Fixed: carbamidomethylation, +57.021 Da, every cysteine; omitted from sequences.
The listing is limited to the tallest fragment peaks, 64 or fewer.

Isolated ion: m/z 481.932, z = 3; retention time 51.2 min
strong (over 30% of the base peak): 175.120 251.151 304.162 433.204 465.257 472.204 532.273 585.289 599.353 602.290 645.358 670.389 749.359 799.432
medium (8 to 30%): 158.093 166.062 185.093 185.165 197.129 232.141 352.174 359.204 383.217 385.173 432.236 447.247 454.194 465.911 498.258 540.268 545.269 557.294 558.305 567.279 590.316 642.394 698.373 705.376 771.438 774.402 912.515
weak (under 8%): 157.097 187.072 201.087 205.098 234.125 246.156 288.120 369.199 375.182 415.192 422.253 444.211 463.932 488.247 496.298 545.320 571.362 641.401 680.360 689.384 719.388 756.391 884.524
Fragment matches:
y1	175.12
y2	304.16
y3	433.20
y4	532.27
y5	645.36
y6	774.40
b5	599.35
b6	670.39
b7	799.43
b8	912.52
y1-NH3	158.09
y3-H2O	415.19
y6-H2O	756.39
a6	642.39
a7	771.44
a8	884.52
Best hit: LRVTEAELVEER
Confidence in the match: confident
PTMs: none; Elemental formula: C61H106N18O22; Monoisotopic mass: 1442.7729 Da; Intensity explained: 39%; Backbone bonds with an ion: 7 of 11; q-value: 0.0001

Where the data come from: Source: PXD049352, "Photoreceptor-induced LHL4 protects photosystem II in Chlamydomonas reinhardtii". Species: Chlamydomonas reinhardtii. The proteins had been digested by trypsin. MS/MS acquired on Orbitrap Exploris 480.